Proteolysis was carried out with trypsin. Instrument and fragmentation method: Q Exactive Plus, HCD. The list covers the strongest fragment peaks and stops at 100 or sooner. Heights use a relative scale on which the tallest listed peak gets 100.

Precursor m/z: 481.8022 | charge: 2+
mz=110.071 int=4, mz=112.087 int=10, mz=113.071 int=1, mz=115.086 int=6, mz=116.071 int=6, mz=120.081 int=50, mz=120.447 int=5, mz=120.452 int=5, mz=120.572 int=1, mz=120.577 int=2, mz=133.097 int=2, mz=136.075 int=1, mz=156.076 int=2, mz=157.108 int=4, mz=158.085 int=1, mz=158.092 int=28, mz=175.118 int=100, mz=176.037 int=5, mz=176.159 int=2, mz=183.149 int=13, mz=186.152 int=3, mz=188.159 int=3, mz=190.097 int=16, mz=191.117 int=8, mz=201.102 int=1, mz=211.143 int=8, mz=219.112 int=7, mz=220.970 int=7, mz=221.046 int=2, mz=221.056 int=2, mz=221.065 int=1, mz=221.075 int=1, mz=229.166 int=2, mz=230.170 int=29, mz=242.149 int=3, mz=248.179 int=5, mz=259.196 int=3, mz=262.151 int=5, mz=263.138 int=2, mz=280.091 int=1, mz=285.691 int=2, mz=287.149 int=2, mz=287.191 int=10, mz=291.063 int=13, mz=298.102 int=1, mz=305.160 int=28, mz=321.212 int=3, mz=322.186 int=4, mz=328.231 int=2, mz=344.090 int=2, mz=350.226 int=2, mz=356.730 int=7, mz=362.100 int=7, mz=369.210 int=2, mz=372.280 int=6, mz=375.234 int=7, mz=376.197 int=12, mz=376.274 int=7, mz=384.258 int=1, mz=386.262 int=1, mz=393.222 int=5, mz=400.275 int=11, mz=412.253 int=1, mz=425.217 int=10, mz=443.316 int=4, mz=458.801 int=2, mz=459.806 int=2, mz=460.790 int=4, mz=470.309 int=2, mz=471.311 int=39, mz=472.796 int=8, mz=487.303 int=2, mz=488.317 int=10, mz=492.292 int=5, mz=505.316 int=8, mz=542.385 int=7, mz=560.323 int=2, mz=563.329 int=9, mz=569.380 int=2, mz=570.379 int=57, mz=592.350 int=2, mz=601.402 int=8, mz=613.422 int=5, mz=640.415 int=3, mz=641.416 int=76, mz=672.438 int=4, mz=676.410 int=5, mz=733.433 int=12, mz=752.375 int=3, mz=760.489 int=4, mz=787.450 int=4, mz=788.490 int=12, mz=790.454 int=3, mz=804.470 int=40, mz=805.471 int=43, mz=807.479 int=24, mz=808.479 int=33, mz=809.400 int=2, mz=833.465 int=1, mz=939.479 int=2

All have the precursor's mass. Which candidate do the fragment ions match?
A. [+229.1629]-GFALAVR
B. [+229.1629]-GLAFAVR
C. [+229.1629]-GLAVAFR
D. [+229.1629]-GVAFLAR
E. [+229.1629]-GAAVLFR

Option C, [+229.1629]-GLAVAFR. b and y ions matched to peaks: 4 for A, 8 for B, 12 for C, 5 for D and 6 for E.

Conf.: secure
Marked peaks:
mz,ion
175.118,y1
322.186,y2
393.222,y3
492.292,y4
563.329,y5
676.410,y6
287.191,b1
400.275,b2
471.311,b3
570.379,b4
641.416,b5
788.490,b6
157.108,y1-H2O
158.092,y1-NH3
305.160,y2-NH3
376.197,y3-NH3
259.196,a1
372.280,a2
443.316,a3
542.385,a4
613.422,a5
760.489,a6
472.796,precursor-H2O++
191.117,int AF-CO
219.112,int AF
242.149,int AVA
112.087,imm. R-NH3
120.081,imm. F
230.170,whole tag